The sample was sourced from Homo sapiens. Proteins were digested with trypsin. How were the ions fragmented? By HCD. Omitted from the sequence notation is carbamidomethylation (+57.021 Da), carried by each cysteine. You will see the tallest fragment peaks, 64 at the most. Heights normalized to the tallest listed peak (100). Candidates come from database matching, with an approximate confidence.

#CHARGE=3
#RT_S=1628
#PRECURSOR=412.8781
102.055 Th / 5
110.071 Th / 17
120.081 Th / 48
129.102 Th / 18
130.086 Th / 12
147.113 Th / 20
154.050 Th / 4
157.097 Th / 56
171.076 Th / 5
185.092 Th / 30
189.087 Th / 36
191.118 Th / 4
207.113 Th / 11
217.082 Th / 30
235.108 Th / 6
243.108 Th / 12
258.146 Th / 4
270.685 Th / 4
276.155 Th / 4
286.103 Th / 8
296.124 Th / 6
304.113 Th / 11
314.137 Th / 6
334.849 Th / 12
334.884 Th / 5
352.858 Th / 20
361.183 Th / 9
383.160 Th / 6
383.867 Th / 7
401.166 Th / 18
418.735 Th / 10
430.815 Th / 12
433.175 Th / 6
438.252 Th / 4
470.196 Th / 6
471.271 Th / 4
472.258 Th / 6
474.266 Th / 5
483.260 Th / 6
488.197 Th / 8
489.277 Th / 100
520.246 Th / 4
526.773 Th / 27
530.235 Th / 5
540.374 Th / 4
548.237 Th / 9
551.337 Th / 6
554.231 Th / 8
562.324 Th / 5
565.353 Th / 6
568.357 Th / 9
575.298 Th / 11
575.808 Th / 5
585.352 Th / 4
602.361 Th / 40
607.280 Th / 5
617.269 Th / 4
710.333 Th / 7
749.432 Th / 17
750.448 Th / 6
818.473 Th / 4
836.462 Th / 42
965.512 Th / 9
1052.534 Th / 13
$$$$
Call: SPSESFIGREK 99%
Modifications: none | Elemental formula: C53H85N15O19 | Precursor error: -1.7 ppm | Neutral mass: 1235.612 Da | Residues the ladder does not order: G8-R9
Assigned peaks: 147.113 = y1, 276.155 = y2, 489.277 = y4, 602.361 = y5, 749.432 = y6, 836.462 = y7, 418.735 = y7++, 965.512 = y8, 483.260 = y8++, 1052.534 = y9, 526.773 = y9++, 575.298 = y10++, 383.867 = y10+++, 185.092 = b2, 401.166 = b4, 488.197 = b5, 129.102 = y1-H2O, 130.086 = y1-NH3, 258.146 = y2-H2O, 471.271 = y4-H2O, 383.160 = b4-H2O, 157.097 = a2, 189.087 = int(SE-CO), 207.113 = int(SF-CO), 217.082 = int(SE), 235.108 = int(SF), 286.103 = int(SES-H2O), 296.124 = int(PSE-H2O), 304.113 = int(SES), 314.137 = int(PSE), 548.237 = int(PSESF), 102.055 = immonium E, 120.081 = immonium F